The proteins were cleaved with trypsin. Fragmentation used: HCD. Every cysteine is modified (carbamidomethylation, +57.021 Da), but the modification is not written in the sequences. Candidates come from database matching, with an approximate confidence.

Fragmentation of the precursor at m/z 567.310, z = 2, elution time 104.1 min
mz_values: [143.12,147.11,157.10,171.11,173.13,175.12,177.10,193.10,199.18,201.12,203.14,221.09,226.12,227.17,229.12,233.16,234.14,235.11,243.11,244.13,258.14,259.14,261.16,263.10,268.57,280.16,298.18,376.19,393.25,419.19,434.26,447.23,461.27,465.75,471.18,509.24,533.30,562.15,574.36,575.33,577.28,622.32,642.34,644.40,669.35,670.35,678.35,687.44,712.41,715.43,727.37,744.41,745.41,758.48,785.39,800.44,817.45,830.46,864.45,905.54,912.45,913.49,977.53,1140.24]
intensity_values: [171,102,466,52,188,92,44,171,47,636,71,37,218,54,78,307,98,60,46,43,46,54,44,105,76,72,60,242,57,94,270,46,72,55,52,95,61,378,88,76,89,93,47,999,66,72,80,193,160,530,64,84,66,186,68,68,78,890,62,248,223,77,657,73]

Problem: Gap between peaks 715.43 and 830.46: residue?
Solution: With a residue mass of 115.03, aspartate (D) matches the gap of 115.03.

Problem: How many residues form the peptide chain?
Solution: A total of 10 residues.

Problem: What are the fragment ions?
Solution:
mz,ion
147.11,y(1)+ +K
234.14,y(2)+ +S
434.26,y(4)+ +SI
644.40,y(6)+ +PL
715.43,y(7)+ +A
830.46,y(8)+ +D
977.53,y(9)+ +F
157.10,b(1)+ +(+43.01)-L
419.19,b(3)+ +FD
173.13,LS-CO internal
201.12,LS internal
235.11,FD-CO internal
263.10,FD internal
280.16,PLS-H2O internal
298.18,PLS internal

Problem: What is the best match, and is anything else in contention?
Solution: (+43.01)-LFDAPLSISK, 0.90

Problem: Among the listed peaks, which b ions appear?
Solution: b1 and b3.

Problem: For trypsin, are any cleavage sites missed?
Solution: There are none.

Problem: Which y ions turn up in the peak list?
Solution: y1, y2, y4, y6, y7, y8 and y9.

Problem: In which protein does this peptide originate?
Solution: WASH complex subunit 1 (WASHC1, A8K0Z3), residues 211 to 220 (not unique: other genes encoding it, 4).